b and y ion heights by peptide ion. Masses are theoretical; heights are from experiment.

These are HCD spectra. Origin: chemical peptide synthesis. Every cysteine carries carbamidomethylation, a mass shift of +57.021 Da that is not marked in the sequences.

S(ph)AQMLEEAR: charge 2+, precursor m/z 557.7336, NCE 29
175.119, 11 [y1]
239.043, 2 [b2]
246.156, 14 [y2]
367.101, 12 [b3]
374.687, 1 [y6++]
375.199, 11 [y3]
438.716, 3 [y7++]
498.142, 2 [b4]
504.241, 26 [y4]
617.325, 44 [y5]
748.366, 100 [y6]
876.424, 8 [y7]
947.461, 1 [y8]

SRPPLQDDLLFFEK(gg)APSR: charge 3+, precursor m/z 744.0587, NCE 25
175.119, 7 [y1]
244.140, 21 [b2]
262.151, 4 [y2]
336.693, 13 [y5++]
340.198, 4 [b6++]
341.193, 2 [b3]
359.204, 94 [y3]
397.711, 2 [b7++]
401.214, 14 [y6++]
430.241, 81 [y4]
455.225, 26 [b8++]
474.749, 58 [y7++]
511.767, 83 [b9++]
548.283, 66 [y8++]
551.330, 8 [b5]
568.309, 89 [b10++]
604.825, 16 [y9++]
641.843, 53 [b11++]
661.367, 4 [y10++]
672.379, 71 [y5]
679.389, 8 [b6]
715.377, 16 [b12++]
718.880, 2 [y11++]
779.899, 8 [b13++]
794.416, 7 [b7]
801.421, 78 [y6]
900.968, 15 [b14++]
909.442, 40 [b8]
936.486, 14 [b15++]
948.490, 100 [y7]
994.018, 10 [y16++]
1022.527, 70 [b9]
1028.529, 3 [b17++]
1095.558, 81 [y8]
1135.611, 83 [b10]
1208.642, 15 [y9]
1282.679, 39 [b11]
1321.726, 1 [y10]
1429.747, 10 [b12]
1558.790, 6 [b13]

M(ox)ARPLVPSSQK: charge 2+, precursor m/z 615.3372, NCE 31
147.113, 24 [y1]
275.171, 11 [y2]
342.697, 3 [b6++]
362.203, 13 [y3]
375.181, 6 [b3]
449.235, 4 [y4]
546.288, 62 [y5]
585.318, 7 [b5]
645.357, 3 [y6]
684.386, 100 [b6]
855.493, 10 [y8]
868.471, 14 [b8]
955.503, 19 [b9]
1083.562, 20 [b10]

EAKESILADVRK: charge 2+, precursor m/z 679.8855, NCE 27
147.113, 5 [y1]
303.214, 5 [y2]
329.182, 10 [b3]
402.282, 100 [y3]
458.225, 26 [b4]
515.798, 5 [y9++]
517.309, 15 [y4]
545.257, 10 [b5]
579.846, 62 [y10++]
588.346, 38 [y5]
606.833, 31 [b11++]
615.364, 33 [y11++]
658.341, 15 [b6]
701.430, 59 [y6]
771.425, 8 [b7]
814.515, 23 [y7]
842.462, 5 [b8]
901.547, 67 [y8]
957.489, 31 [b9]
1030.589, 56 [y9]
1158.684, 3 [y10]

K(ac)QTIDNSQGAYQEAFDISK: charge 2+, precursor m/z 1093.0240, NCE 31
147.113, 12 [y1]
234.145, 41 [y2]
299.171, 100 [b2]
347.229, 18 [y3]
400.219, 63 [b3]
462.256, 40 [y4]
513.303, 4 [b4]
609.324, 29 [y5]
628.330, 11 [b5]
680.361, 40 [y6]
809.404, 34 [y7]
829.405, 6 [b7]
937.463, 18 [y8]
1100.526, 40 [y9]
1171.563, 11 [y10]
1228.584, 51 [y11]
1356.643, 14 [y12]
1443.675, 27 [y13]
1557.718, 18 [y14]
1672.745, 25 [y15]
1785.829, 4 [y16]
1886.877, 12 [y17]

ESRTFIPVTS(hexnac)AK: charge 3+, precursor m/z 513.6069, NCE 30
147.113, 10 [y1]
218.150, 8 [y2]
311.153, 4 [b5++]
367.695, 3 [b6++]
373.183, 4 [b3]
403.219, 22 [y6++]
416.222, 13 [b7++]
465.756, 3 [b8++]
474.231, 6 [b4]
508.261, 2 [y3]
516.280, 2 [b9++]
609.309, 16 [y4]
621.299, 100 [b5]
708.377, 7 [y5]
734.383, 86 [b6]
805.430, 34 [y6]
930.504, 6 [b8]
1031.552, 3 [b9]

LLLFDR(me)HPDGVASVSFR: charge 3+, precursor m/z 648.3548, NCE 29
175.119, 6 [y1]
227.175, 40 [b2]
340.259, 6 [b3]
409.219, 5 [y3]
455.269, 6 [b7++]
508.288, 5 [y4]
517.767, 40 [y10++]
561.309, 15 [b9++]
586.296, 3 [y11++]
589.819, 10 [b10++]
595.320, 15 [y5]
602.355, 4 [b5]
639.354, 13 [b11++]
666.357, 32 [y6]
671.355, 24 [y12++]
674.872, 8 [b12++]
728.868, 16 [y13++]
765.425, 4 [y7]
772.472, 4 [b6]
802.402, 60 [y14++]
811.438, 1 [b15++]
822.447, 30 [y8]
858.944, 100 [y15++]
909.531, 36 [b7]
915.487, 18 [y16++]
937.474, 11 [y9]
1034.526, 10 [y10]
1171.585, 1 [y11]